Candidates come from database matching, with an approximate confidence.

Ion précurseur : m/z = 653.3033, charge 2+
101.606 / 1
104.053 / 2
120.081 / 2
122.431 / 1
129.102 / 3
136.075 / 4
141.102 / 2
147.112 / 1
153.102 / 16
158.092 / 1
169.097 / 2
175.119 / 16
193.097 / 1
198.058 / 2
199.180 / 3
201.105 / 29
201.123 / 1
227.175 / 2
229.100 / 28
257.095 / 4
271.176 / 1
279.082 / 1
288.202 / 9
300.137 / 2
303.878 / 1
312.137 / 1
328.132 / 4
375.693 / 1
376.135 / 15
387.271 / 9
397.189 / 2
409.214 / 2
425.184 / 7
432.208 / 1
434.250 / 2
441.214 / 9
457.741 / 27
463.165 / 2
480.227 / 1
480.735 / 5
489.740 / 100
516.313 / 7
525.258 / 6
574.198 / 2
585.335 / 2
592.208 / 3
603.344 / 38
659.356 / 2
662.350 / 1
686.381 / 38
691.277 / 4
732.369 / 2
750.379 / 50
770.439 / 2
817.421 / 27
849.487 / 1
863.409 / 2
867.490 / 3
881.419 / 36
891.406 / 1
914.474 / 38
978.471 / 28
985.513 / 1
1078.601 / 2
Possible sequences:
* C(pyrocam)LAPMM(ox)SEVIR, fair
Neutral mass: 1304.592 Da
Assigned peaks: 489.740 y8++ | 750.379 y6 | 686.381 y6-CH4SO | 914.474 y8-CH4SO | 603.344 y5 | 881.419 y7 | 978.471 y8 | 229.100 a2 | 457.741 y8-CH4SO++ | 817.421 y7-CH4SO | 175.119 y1 | 376.135 internal PMM(ox) | 441.214 y7++ | 387.271 y3 | 288.202 y2 | 425.184 b4 | 516.313 y4 | 525.258 y9++ | 480.735 y8-H2O++ | 257.095 b2 | 691.277 internal PMM(ox)SEV | 328.132 b3 | 592.208 internal PMM(ox)SE | 169.097 internal AP | 141.102 internal AP-CO | 409.214 y7-CH4SO++ | 732.369 y6-H2O | 300.137 a3 | 104.053 imm. M | 463.165 internal PMM(ox)S | 397.189 a4 | 585.335 y5-H2O | 863.409 y7-H2O | 985.513 y9-CH4SO | 279.082 internal MM(ox) | 158.092 y1-NH3 | 375.693 y6++ | 271.176 y2-NH3 | 432.208 y7-H2O++

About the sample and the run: The sample was taken from Homo sapiens. Conditions of this sample: material: right atrium biopsy; clinical group: mitral valve regurgitation; fraction: 12. Cleaved with trypsin. Acquisition: HCD on Q Exactive.